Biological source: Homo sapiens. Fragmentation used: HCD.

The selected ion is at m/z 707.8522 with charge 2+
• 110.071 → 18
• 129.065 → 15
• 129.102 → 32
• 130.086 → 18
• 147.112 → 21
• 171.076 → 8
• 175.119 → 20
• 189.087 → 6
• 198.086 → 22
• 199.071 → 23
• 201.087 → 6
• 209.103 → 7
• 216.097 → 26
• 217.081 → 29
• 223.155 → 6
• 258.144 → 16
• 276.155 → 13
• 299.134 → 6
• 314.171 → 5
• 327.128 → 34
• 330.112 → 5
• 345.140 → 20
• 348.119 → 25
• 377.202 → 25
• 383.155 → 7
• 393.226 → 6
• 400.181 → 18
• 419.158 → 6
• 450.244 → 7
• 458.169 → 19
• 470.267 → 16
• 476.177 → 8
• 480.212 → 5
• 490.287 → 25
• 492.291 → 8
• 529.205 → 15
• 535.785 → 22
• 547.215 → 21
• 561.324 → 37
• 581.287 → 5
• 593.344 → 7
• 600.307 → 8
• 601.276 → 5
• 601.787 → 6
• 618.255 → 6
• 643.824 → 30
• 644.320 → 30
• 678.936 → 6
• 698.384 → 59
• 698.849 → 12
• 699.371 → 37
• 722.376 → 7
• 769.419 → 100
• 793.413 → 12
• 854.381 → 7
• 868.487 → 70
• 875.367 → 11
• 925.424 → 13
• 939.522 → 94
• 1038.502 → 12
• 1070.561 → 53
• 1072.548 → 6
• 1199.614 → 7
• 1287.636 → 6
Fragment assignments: y1 at 147.112; y2 at 276.155; y3 at 377.202; y4 at 490.287; y5 at 561.324; y6 at 698.384; y7 at 769.419; y8 at 868.487; y9 at 939.522; y9^2 at 470.267; y10 at 1070.561; y10^2 at 535.785; y11 at 1199.614; y11^2 at 600.307; y12^2 at 643.824; b2 at 129.065; b3 at 216.097; b4 at 345.140; b5 at 476.177; b6 at 547.215; b9 at 854.381; b10 at 925.424; b11 at 1038.502; y1-18 at 129.102; y1-17 at 130.086; y2-18 at 258.144; b3-18 at 198.086; b4-18 at 327.128; b5-18 at 458.169; b6-18 at 529.205; prec-18^2 at 698.849; SE-28 internal at 189.087; SE-18 internal at 199.071; AH internal at 209.103; SE internal at 217.081; SEM-18 internal at 330.112; SEM internal at 348.119; AHAL internal at 393.226; ASEM internal at 419.158; imm. H at 110.071; y12^2 iso1 at 644.320
Best match: GASEMAVAHALTEK (0.99)
Monoisotopic mass: 1413.6922 Da
Mass error: -1.7 ppm
Backbone bonds with an ion: 12 of 13
Residues the ladder does not order: G1-A2